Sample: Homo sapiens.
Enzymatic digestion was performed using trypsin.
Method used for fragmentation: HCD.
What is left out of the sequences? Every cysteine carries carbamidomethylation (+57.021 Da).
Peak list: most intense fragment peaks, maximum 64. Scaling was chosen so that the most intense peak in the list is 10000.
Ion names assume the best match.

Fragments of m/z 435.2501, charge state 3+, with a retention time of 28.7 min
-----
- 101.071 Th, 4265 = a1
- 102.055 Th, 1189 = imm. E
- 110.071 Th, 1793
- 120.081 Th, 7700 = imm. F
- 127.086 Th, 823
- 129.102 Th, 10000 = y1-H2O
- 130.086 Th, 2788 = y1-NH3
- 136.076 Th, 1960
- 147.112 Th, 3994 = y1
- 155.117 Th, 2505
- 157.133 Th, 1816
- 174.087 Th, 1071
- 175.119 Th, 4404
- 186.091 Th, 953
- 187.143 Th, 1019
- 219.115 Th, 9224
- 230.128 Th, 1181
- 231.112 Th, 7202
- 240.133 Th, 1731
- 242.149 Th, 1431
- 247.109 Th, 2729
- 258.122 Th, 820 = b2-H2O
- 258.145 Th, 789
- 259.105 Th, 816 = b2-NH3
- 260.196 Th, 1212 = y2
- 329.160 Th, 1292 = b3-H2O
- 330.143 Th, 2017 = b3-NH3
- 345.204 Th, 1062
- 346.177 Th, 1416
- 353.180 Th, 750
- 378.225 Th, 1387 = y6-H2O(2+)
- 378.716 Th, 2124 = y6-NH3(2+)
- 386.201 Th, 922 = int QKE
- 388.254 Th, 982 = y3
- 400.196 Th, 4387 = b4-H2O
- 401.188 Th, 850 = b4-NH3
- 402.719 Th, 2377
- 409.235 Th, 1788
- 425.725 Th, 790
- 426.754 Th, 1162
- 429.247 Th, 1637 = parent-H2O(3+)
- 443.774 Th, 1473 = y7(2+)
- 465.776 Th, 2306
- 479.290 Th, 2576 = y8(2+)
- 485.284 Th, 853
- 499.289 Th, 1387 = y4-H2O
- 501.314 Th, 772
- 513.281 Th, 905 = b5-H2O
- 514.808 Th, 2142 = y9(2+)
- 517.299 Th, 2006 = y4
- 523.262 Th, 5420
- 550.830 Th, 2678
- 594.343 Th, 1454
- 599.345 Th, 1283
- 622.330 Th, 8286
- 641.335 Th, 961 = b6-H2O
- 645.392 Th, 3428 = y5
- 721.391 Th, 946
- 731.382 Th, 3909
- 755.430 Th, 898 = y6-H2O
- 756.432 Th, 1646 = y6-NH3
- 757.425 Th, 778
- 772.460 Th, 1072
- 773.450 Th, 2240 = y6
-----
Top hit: QFAAIQKEQLK
Est. probability: 0.99
Molecular formula: C59H98N16O17 | Calculated mass: 1302.7296 Da | Intensity explained: 46% | Protein: Ubiquitin conjugation factor E4 A (UBE4A, Q14139) | Position in protein: 27-37 | Measured neutral mass: 1302.728 Da | Order not shown by the fragments: Q1-F2